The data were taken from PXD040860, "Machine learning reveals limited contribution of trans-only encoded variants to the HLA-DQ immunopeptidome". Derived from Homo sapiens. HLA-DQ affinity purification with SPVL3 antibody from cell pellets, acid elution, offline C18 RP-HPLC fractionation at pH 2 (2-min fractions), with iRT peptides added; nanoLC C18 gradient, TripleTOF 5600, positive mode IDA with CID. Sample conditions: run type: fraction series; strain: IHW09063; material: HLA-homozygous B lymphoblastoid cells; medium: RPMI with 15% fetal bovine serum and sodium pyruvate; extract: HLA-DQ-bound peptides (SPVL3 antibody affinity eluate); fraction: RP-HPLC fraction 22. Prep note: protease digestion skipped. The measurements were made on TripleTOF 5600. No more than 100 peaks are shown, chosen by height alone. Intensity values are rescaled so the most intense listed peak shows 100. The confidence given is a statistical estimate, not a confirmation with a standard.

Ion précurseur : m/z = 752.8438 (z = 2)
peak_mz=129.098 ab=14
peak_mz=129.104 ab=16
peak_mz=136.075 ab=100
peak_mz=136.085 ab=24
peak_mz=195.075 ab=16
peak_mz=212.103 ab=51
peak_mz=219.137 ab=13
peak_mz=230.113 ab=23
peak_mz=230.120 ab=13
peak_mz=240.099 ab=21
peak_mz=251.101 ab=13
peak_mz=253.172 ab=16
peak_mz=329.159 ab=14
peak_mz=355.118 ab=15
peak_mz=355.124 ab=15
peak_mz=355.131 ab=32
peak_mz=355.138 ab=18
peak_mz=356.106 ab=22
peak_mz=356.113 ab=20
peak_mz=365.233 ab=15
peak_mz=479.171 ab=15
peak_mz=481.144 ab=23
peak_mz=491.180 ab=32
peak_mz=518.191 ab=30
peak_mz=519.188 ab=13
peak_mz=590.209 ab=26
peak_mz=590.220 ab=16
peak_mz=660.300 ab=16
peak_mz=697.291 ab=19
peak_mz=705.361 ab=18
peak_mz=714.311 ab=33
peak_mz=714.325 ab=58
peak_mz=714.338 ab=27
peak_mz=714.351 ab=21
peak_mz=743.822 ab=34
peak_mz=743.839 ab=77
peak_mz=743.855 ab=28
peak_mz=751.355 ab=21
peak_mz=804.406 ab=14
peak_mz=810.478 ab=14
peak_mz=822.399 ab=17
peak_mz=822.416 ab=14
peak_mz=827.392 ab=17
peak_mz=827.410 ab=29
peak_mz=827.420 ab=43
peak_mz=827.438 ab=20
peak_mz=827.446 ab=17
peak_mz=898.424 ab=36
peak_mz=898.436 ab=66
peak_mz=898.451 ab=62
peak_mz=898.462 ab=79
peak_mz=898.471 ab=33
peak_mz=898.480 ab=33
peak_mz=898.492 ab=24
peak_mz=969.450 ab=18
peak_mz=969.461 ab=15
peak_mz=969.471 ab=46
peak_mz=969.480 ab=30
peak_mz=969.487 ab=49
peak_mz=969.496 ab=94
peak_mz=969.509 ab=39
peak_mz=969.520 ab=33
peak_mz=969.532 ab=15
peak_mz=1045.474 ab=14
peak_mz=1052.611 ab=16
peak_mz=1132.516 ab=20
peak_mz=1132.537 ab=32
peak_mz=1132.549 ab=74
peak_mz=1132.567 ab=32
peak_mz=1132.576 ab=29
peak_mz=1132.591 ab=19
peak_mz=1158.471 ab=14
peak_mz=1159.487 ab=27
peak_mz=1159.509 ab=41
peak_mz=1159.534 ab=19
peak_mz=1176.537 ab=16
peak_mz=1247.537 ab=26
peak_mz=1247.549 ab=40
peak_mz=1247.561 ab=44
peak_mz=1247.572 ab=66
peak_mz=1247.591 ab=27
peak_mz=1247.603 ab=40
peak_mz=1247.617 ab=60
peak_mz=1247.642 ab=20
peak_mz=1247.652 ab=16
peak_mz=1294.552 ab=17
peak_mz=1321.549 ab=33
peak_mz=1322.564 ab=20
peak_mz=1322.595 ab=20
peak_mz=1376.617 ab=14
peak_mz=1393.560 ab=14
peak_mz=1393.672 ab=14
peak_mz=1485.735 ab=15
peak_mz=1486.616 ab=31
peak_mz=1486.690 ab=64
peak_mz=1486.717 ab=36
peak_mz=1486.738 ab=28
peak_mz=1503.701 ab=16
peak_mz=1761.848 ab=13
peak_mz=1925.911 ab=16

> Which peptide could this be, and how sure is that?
{"QEDYAAIRDNYF": 0.99}

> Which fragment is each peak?
136.075 imm Y; 230.113 a2; 240.099 b2-H2O; 329.159 y2; 355.124 b3-H2O; 356.106 b3-NH3; 479.171 EDYA internal; 518.191 b4-H2O; 519.188 b4-H2O iso1; 590.209 b5-NH3; 697.291 y5-NH3; 714.325 y5; 743.839 precursor-H2O++; 827.410 y6; 898.436 y7; 969.480 y8; 1045.474 b9-NH3; 1132.537 y9; 1159.509 b10-NH3; 1176.537 b10; 1247.572 y10; 1322.595 b11-NH3; 1376.617 y11

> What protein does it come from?
Ras-related protein Ral-A (RALA, P11233), residues 72 to 83 (shared; other genes: 1).

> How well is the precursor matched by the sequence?
The calculated m/z is 752.8388, so the error is +6.7 ppm.